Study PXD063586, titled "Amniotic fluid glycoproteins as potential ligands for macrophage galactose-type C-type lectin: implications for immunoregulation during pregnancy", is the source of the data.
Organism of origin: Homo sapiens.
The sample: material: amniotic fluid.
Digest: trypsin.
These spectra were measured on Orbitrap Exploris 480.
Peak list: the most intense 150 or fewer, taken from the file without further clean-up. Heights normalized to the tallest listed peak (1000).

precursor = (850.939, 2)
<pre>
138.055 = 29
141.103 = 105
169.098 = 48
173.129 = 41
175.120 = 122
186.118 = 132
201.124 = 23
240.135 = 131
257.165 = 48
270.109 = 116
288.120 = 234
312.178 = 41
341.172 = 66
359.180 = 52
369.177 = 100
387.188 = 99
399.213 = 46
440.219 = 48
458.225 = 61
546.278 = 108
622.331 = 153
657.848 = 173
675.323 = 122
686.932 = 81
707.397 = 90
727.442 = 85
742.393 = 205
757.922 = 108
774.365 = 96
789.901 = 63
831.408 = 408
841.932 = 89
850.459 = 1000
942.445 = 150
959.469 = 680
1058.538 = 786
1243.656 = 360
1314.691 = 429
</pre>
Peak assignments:
175.120  y1 +R
312.178  y2 +H
399.213  y3 +S
546.278  y4 +F
675.323  y5 +E
831.408  y7 +GV
959.469  y8 +Q
1058.538  y9 +V
1243.656  y10 +K(cam)
622.331  y10(2+)
1314.691  y11 +A
657.848  y11(2+)
288.120  b3 +ADT
387.188  b4 +V
458.225  b5 +A
942.445  y8-NH3
270.109  b3-H2O
369.177  b4-H2O
440.219  b5-H2O
841.932  precursor-H2O(2+)
173.129  TV-CO internal
201.124  TV internal
Possible peptides:
  ADTVAK(cam)VQGVEFSHR (confidence 0.90)
Modifications: carbamidomethylation on K6 | Theoretical neutral mass: 1699.8642 Da | Share of listed intensity explained: 65% | Bond coverage: 11 of 14 | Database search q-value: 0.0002 | Protein: Apolipoprotein B-100 (APOB, P04114) | Location: 1853-1867 | Taxon: Homo sapiens | Neutral mass: 1699.863 Da